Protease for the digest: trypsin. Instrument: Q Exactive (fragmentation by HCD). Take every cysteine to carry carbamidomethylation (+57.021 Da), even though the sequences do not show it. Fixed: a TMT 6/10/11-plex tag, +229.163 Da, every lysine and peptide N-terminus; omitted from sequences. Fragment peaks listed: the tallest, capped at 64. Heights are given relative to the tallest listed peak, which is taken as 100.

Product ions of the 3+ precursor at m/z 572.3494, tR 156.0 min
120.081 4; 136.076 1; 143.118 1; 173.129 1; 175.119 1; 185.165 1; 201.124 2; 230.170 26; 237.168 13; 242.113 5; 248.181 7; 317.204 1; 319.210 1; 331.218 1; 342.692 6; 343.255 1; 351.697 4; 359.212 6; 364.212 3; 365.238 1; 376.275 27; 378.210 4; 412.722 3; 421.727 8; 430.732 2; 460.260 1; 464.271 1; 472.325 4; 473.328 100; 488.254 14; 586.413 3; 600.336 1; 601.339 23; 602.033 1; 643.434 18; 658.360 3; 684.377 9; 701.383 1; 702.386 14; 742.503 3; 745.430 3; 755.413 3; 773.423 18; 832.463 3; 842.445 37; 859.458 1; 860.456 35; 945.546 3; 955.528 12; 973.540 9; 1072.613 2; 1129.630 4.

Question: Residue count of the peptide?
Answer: The peptide is 12 residues long.

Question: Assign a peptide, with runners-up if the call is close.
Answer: EELTASLVGLPK (99%)

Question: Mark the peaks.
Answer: 173.129 [int SL-CO] | 201.124 [int SL] | 230.170 [cleaved tag] | 237.168 [y2^2] | 331.218 [a1] | 359.212 [b1] | 376.275 [y1] | 460.260 [a2] | 473.328 [y2] | 488.254 [b2] | 586.413 [y3] | 601.339 [b3] | 643.434 [y4] | 684.377 [b4-H2O] | 702.386 [b4] | 742.503 [y5] | 745.430 [a5] | 755.413 [b5-H2O] | 773.423 [b5] | 832.463 [a6] | 842.445 [b6-H2O] | 860.456 [b6] | 945.546 [a7] | 955.528 [b7-H2O] | 973.540 [b7] | 1072.613 [b8] | 1129.630 [b9]

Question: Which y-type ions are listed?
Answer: y1, y2, y3, y4 and y5.